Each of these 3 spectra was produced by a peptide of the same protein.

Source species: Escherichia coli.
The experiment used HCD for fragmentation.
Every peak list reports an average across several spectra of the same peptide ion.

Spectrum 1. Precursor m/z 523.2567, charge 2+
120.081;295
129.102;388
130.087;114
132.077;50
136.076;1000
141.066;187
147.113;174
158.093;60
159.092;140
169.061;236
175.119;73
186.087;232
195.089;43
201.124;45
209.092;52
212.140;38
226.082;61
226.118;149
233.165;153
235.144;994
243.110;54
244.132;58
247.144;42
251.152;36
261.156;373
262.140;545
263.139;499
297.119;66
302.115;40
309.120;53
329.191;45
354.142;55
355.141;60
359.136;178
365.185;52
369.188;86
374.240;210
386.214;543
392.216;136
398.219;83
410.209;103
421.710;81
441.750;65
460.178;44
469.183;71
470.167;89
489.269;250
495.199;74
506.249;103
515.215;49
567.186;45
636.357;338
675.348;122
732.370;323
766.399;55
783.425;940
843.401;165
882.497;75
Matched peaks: 147.113 y1; 261.156 y2; 374.240 y3; 489.269 y4; 675.348 y5; 732.370 y6; 186.087 b2; 129.102 y1-H2O; 130.087 y1-NH3; 244.132 y2-NH3; 843.401 y7-NH3; 421.710 y7-H2O(2+); 169.061 b2-NH3; 297.119 b3-NH3; 354.142 b4-NH3; 158.093 a2; 359.136 internal-GWD; 159.092 immonium W
Ranking:
#1 ANQGWDLNK: 99%

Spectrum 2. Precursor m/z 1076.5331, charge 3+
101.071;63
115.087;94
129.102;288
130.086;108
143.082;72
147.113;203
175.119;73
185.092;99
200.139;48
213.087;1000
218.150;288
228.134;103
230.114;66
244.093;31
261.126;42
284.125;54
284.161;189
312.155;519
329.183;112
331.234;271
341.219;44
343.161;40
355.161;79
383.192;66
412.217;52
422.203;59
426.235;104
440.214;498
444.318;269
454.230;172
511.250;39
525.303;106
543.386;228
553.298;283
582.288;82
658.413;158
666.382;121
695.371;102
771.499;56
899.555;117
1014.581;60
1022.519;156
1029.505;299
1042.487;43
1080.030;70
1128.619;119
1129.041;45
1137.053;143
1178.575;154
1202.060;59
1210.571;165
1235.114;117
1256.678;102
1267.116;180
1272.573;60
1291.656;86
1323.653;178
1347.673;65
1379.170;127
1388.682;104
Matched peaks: 147.113 y1; 218.150 y2; 331.234 y3; 444.318 y4; 543.386 y5; 658.413 y6; 771.499 y7; 899.555 y8; 1014.581 y9; 1128.619 y10; 1256.678 y11; 1022.519 y18(2+); 1080.030 y19(2+); 1137.053 y20(2+); 1210.571 y21(2+); 1267.116 y22(2+); 1323.653 y23(2+); 143.082 b2; 355.161 b4; 454.230 b5; 582.288 b6; 695.371 b7; 129.102 y1-H2O; 130.086 y1-NH3; 200.139 y2-H2O; 1178.575 y21-CH4SO(2+); 1202.060 y21-NH3(2+); 1235.114 y22-CH4SO(2+); 1291.656 y23-CH4SO(2+); 1379.170 y24-NH3(2+); 115.087 a2; 426.235 a5; 185.092 internal-PD-CO; 213.087 internal-PD; 228.134 internal-VQ; 244.093 internal-DQ; 261.126 internal-LM[+15.9949]; 284.125 internal-APD; 312.155 internal-PDV; 341.219 internal-VQL; 343.161 internal-DVQ; 383.192 internal-APDV; 440.214 internal-PDVQ; 553.298 internal-PDVQL; 666.382 internal-PDVQLL; 101.071 immonium Q
Ranking:
#1 AAPDVQLLM[+15.9949]NDSQNDQSKQNDQIDVLLAK: 99%

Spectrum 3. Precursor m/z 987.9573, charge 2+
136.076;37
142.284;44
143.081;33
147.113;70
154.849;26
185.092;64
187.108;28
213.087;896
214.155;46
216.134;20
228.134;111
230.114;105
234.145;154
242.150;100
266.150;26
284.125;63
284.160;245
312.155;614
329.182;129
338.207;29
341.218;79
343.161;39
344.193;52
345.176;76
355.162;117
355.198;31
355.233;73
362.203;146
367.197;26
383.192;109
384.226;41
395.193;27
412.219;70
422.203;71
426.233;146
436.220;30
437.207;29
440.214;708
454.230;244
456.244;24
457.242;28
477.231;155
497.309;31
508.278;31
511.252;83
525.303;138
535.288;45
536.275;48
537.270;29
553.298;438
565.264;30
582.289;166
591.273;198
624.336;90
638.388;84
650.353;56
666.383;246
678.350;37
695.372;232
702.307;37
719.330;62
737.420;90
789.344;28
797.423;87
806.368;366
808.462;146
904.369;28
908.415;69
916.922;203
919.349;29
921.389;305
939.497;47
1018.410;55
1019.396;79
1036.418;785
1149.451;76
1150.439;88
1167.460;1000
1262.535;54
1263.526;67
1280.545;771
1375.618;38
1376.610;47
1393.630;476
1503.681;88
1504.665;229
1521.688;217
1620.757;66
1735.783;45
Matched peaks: 147.113 y1; 234.145 y2; 362.203 y3; 477.231 y4; 591.273 y5; 719.330 y6; 806.368 y7; 921.389 y8; 1036.418 y9; 1167.460 y10; 1280.545 y11; 1393.630 y12; 1521.688 y13; 1620.757 y14; 1735.783 y15; 916.922 y16(2+); 143.081 b2; 355.162 b4; 454.230 b5; 582.289 b6; 695.372 b7; 808.462 b8; 939.497 b9; 216.134 y2-H2O; 344.193 y3-H2O; 345.176 y3-NH3; 702.307 y6-NH3; 789.344 y7-NH3; 904.369 y8-NH3; 1018.410 y9-H2O; 1019.396 y9-NH3; 1149.451 y10-H2O; 1150.439 y10-NH3; 1262.535 y11-H2O; 1263.526 y11-NH3; 1375.618 y12-H2O; 1376.610 y12-NH3; 1503.681 y13-H2O; 1504.665 y13-NH3; 908.415 y16-NH3(2+); 436.220 b5-H2O; 565.264 b6-NH3; 678.350 b7-NH3; 426.233 a5; 185.092 internal-PD-CO; 213.087 internal-PD; 214.155 internal-QL-CO; 228.134 internal-VQ; 242.150 internal-QL; 284.125 internal-APD; 312.155 internal-PDV; 341.218 internal-VQL; 343.161 internal-DVQ; 355.233 internal-QLL; 383.192 internal-APDV; 440.214 internal-PDVQ; 456.244 internal-DVQL; 553.298 internal-PDVQL; 666.383 internal-PDVQLL
Ranking:
#1 AAPDVQLLMN[+0.9840]DSQNDQSK: 99%

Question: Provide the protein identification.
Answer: D-galactose/methyl-galactoside binding periplasmic protein MglB (mglB, P0AEE5).

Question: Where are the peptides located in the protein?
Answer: AAPDVQLLMNDSQNDQSK (53-70), AAPDVQLLMNDSQNDQSKQNDQIDVLLAK (53-81), ANQGWDLNK (152-160).

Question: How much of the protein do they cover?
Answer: 11% (38 of 332 residues).